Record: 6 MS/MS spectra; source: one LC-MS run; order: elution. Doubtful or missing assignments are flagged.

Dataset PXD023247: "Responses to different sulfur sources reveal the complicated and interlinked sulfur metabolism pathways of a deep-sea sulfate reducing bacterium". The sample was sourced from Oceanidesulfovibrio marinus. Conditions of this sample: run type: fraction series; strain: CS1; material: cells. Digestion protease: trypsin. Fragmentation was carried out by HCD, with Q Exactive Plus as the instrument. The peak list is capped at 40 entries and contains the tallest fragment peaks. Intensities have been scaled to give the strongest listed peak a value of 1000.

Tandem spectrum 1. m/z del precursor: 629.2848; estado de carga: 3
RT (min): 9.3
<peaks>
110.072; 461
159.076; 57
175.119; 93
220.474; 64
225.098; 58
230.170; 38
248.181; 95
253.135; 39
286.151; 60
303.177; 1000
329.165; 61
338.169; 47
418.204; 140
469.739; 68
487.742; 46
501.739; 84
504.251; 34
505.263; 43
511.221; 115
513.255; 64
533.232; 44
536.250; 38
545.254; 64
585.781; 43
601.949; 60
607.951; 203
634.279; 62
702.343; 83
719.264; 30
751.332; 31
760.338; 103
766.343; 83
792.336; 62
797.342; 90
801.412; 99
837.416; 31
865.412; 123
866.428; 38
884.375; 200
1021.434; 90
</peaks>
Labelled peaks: 110.072 H immonium | 175.119 y(1) | 225.098 internal HS | 230.170 whole tag | 286.151 y(2)-NH3 | 303.177 y(2) | 418.204 y(3) | 501.739 b(7)(2+) | 505.263 b(3) | 511.221 y(8)(2+) | 533.232 y(4) | 536.250 b(8)-H2O(2+) | 545.254 b(8)(2+) | 607.951 parent-CH4SO(3+) | 634.279 y(5) | 702.343 b(5)-CH4SO | 766.343 b(5) | 792.336 b(12)(2+) | 797.342 y(6) | 801.412 b(6)-CH4SO | 837.416 a(6) | 865.412 b(6) | 884.375 y(7) | 1021.434 y(8)
Peptide call: [TMT6plex]-GAM[Oxidation]C[Carbamidomethyl]TVHSYTN[Deamidated]DQR (prob. 99%)
Monoisotopic mass: 1884.8297 Da | Share of listed intensity explained: 79% | Bond coverage: 10 of 13 | Neutral mass: 1884.833 Da

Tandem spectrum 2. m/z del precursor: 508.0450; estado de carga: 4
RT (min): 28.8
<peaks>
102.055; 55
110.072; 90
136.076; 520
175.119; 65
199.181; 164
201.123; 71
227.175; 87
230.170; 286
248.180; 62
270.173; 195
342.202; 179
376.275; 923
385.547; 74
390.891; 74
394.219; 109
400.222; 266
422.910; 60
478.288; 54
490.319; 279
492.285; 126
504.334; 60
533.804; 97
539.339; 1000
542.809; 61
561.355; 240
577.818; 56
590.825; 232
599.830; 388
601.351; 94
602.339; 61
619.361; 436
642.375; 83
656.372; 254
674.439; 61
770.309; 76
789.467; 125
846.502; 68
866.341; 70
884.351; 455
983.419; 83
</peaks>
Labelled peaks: 102.055 E immonium | 110.072 H immonium | 230.170 whole tag | 342.202 internal LVE | 376.275 y(1) | 400.222 b(9)(3+) | 490.319 y(2) | 492.285 b(7)(2+) | 533.804 b(8)-H2O(2+) | 542.809 b(8)(2+) | 590.825 b(9)-H2O(2+) | 599.830 b(9)(2+) | 601.351 y(3)-H2O | 602.339 y(3)-NH3 | 619.361 y(3) | 656.372 b(10)(2+) | 846.502 b(6)
Peptide call: [TMT6plex]-VLGD[Dehydrated]HLHTNLVENK[TMT6plex] (prob. 80%)
Neutral mass: 2028.151 Da

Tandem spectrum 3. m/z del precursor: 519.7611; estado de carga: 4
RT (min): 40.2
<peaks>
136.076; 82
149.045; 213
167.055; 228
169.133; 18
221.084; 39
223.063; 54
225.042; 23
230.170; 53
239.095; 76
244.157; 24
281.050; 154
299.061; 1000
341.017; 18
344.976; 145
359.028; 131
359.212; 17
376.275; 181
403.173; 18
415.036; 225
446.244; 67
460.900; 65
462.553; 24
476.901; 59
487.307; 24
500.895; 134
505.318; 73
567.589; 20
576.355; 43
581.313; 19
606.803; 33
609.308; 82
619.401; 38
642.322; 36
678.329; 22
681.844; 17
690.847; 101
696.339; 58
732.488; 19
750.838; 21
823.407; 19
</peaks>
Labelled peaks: 136.076 Y immonium | 230.170 whole tag | 244.157 y(2)-H2O(2+) | 359.212 b(1) | 376.275 y(1) | 446.244 b(2) | 487.307 y(2)-H2O | 505.318 y(2) | 576.355 y(3) | 581.313 a(3) | 606.803 y(9)(2+) | 609.308 b(3) | 642.322 y(10)(2+) | 678.329 b(4)-H2O | 681.844 y(11)-H2O(2+) | 690.847 y(11)(2+) | 696.339 b(4)
Peptide call: [TMT6plex]-ESYSPAAAIVEDAEK[TMT6plex] + a calcium ion in place of two protons (+37.947 Da) (site open) (prob. 90%)
Neutral mass: 2075.015 Da

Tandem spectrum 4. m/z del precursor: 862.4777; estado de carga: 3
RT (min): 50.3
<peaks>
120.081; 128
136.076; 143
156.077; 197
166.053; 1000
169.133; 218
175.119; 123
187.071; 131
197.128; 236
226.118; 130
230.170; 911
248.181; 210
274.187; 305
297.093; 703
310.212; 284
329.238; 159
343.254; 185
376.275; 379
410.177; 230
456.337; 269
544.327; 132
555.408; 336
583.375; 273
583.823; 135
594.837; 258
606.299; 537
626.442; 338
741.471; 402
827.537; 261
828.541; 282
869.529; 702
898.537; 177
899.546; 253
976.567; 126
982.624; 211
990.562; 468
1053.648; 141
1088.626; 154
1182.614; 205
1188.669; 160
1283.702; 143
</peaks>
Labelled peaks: 166.053 y(1) | 169.133 internal PV-CO | 187.071 internal AD | 197.128 internal PV | 226.118 internal PQ | 230.170 whole tag | 297.093 y(2) | 310.212 internal PVL | 343.254 b(1) | 410.177 y(3) | 456.337 b(2) | 555.408 b(3) | 583.375 internal PQK[TMT6plex] | 594.837 y(8)(2+) | 606.299 y(5) | 626.442 b(4) | 741.471 b(5) | 869.529 b(6) | 990.562 b(14)(2+) | 1053.648 b(8) | 1088.626 b(16)(2+) | 1188.669 y(8) | 1283.702 b(10)
Peptide call: [TMT6plex]-LIVADQIADDNPQK[TMT6plex]PVLMM[Oxidation] (prob. 99%)
Monoisotopic mass: 2584.4010 Da | Share of listed intensity explained: 71% | Bond coverage: 13 of 18 | Neutral mass: 2584.411 Da

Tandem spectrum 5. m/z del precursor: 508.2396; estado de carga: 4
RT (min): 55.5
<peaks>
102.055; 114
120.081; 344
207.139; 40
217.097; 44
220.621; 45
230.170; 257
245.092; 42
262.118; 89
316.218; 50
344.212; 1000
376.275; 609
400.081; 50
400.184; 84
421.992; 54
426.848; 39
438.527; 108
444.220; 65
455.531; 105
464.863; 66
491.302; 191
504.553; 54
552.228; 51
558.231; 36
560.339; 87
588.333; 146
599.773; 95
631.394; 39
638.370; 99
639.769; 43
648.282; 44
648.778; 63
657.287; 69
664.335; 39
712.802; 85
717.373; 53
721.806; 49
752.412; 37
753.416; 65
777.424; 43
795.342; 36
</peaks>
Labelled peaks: 102.055 E immonium | 120.081 F immonium | 230.170 whole tag | 262.118 internal FN | 316.218 a(2) | 344.212 b(2) | 376.275 y(1) | 491.302 y(2) | 560.339 a(4) | 588.333 b(4) | 638.370 y(3) | 648.282 y(8)-H2O(2+) | 648.778 y(8)-NH3(2+) | 657.287 y(8)(2+) | 712.802 y(9)-H2O(2+) | 717.373 b(5) | 721.806 y(9)(2+) | 752.412 y(4) | 795.342 y(10)(2+)
Peptide call: [TMT6plex]-GGPFEDFFNNFDK[TMT6plex] + a calcium ion in place of two protons (+37.947 Da) (site open) (prob. 90%)
Neutral mass: 2028.929 Da

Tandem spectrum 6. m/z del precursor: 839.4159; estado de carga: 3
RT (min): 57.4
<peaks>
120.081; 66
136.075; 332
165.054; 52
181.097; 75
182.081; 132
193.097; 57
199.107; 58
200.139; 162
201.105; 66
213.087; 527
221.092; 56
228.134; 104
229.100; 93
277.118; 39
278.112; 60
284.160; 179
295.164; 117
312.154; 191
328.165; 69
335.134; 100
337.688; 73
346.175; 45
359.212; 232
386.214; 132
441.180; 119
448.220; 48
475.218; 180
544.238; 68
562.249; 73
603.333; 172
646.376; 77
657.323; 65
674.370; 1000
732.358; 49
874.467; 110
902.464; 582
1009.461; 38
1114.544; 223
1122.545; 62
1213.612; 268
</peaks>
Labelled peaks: 120.081 F immonium | 136.075 Y immonium | 181.097 internal PT-H2O | 182.081 y(1) | 193.097 internal GY-CO | 199.107 internal PT | 200.139 internal NL-CO | 201.105 internal PM-CO | 213.087 internal PD | 221.092 internal GY | 228.134 internal NL | 229.100 internal PM | 277.118 internal FE | 278.112 internal YN | 295.164 y(2) | 312.154 internal PDV | 328.165 internal PTF-H2O | 335.134 internal GYN | 346.175 internal PTF | 359.212 b(1) | 441.180 internal PMPD | 448.220 internal LGYN | 475.218 internal PTFE | 562.249 internal PTFES | 603.333 b(3) | 646.376 a(4) | 657.323 internal PDVPTF | 674.370 b(4) | 874.467 a(6) | 902.464 b(6) | 1114.544 b(8) | 1213.612 b(9)
Peptide call: [TMT6plex]-EPFAPMPDVPTFESLGYNLY (prob. 90%)
Monoisotopic mass: 2515.2184 Da | Share of listed intensity explained: 89% | Bond coverage: 8 of 19 | Neutral mass: 2515.226 Da